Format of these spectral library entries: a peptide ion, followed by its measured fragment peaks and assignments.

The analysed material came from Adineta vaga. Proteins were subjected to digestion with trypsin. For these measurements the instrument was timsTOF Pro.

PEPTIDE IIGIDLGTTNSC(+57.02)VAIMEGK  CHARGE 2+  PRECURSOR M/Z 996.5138
(204.132; 14) y2+
(276.062; 11)
(284.196; 10) b3+
(284.213; 12)
(343.161; 9)
(369.290; 16) a4+
(371.229; 11)
(385.243; 9)
(397.286; 20) b4+
(399.222; 24) internal IGID
(464.220; 100) y4+
(465.217; 13)
(465.235; 12)
(467.223; 14)
(494.293; 11) b5-H2O+
(501.231; 12)
(512.310; 85) b5+
(551.310; 11)
(577.304; 62) y5+
(597.397; 22) a6+
(614.320; 10)
(625.394; 52) b6+
(627.293; 12)
(648.339; 83) y6+
(650.342; 27)
(670.341; 10)
(670.375; 10)
(687.312; 9)
(713.362; 10)
(726.331; 35)
(728.353; 22)
(731.370; 12)
(747.414; 21) y7+
(748.339; 9)
(774.396; 9)
(783.460; 21) b8+
(802.417; 11)
(815.473; 9)
(854.869; 26)
(854.925; 19) y16++
(883.422; 20) y17++
(883.932; 25)
(907.441; 10) y8+
(911.441; 13)
(940.479; 9)
(974.976; 12)
(987.505; 40) precursor-H2O++
(994.475; 19) y9+
(998.464; 53)
(998.531; 90)
(998.821; 11)
(999.000; 29)
(999.050; 30)
(1108.514; 32) y10+
(1174.599; 10)
(1209.564; 12) y11+
(1210.560; 12) y11+ 13C
(1219.527; 10)
(1227.624; 13) b12-H2O+
(1244.639; 10)
(1245.629; 16) b12+
(1310.606; 15) y12+
(1367.639; 18) y13+
(1368.624; 28)
Estimated confidence: secure

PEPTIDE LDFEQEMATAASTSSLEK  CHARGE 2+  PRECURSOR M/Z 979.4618
(258.110; 6) internal EQ
(276.157; 7) y2+
(277.118; 9) internal FE
(376.187; 17) b3+
(389.241; 8) y3+
(392.146; 8) internal DFE
(405.179; 14) internal FEQ
(476.270; 19) y4+
(477.236; 13) a4+
(505.231; 33) b4+
(520.205; 11) internal DFEQ
(522.258; 11)
(534.220; 11) internal FEQE
(563.305; 24) y5+
(571.231; 7)
(589.248; 8)
(597.249; 7)
(605.287; 8)
(615.269; 12)
(616.266; 12) b5-NH3+
(633.289; 39) b5+
(649.249; 16)
(664.352; 24) y6+
(665.262; 8)
(717.315; 7)
(718.329; 13)
(718.843; 8)
(727.346; 11) y14++
(734.334; 9) a6+
(736.298; 6)
(744.321; 12) b6-H2O+
(745.309; 14) b6-NH3+
(751.385; 69) y7+
(762.331; 76) b6+
(764.326; 11)
(780.289; 10)
(800.346; 6)
(817.365; 9)
(822.421; 84) y8+
(833.368; 8)
(851.322; 11)
(857.393; 8)
(865.395; 16) y16++
(875.362; 6) b7-H2O+
(876.354; 7)
(893.373; 33) b7+
(893.458; 71) y9+
(936.423; 6)
(946.396; 6) b8-H2O+
(961.945; 6)
(964.407; 37) b8+
(970.451; 22) precursor-H2O++
(976.490; 6) y10-H2O+
(994.505; 100) y10+
(1047.444; 12) b9-H2O+
(1065.454; 20) b9+
(1065.543; 87) y11+
(1068.528; 6)
(1118.480; 11) b10-H2O+
(1136.494; 9) b10+
(1196.586; 50) y12+
(1207.530; 9) b11+
(1325.626; 27) y13+
(1453.684; 13) y14+
Estimated confidence: secure

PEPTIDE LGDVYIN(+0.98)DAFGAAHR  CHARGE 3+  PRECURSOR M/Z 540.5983
(231.061; 5) internal N(+0.98)D
(249.159; 4)
(263.140; 12) internal VY
(268.091; 5)
(286.139; 20) b3+
(309.170; 6)
(323.647; 6)
(357.217; 11)
(362.173; 5)
(383.220; 11) y3+
(390.187; 4)
(392.178; 6)
(423.186; 6)
(442.229; 9)
(446.702; 7)
(451.228; 5)
(454.251; 13) y4+
(457.188; 5)
(460.179; 5)
(465.161; 6)
(469.268; 6)
(470.717; 5)
(480.720; 6)
(490.744; 19)
(491.166; 4)
(494.244; 8) y5-NH3+
(504.252; 5)
(511.275; 100) y5+
(511.342; 5)
(519.253; 6)
(522.259; 6)
(532.246; 5)
(536.770; 7) y10++
(537.264; 8)
(548.259; 6)
(548.276; 6) b5+
(555.155; 4)
(572.792; 4)
(578.246; 9)
(606.275; 7)
(608.319; 6)
(618.285; 5)
(618.302; 17) y11++
(621.245; 4)
(641.326; 6) y6-NH3+
(658.342; 57) y6+
(678.343; 6)
(681.297; 6)
(693.426; 6)
(696.291; 6)
(721.388; 4)
(729.378; 41) y7+
(731.456; 5)
(740.294; 6)
(754.350; 5)
(756.370; 5)
(775.271; 4)
(844.410; 30) y8+
(845.401; 12)
(959.435; 70) y9+
(1072.493; 5)
(1072.518; 24) y10+
(1074.539; 5)
(1235.573; 5) y11+
Estimated confidence: secure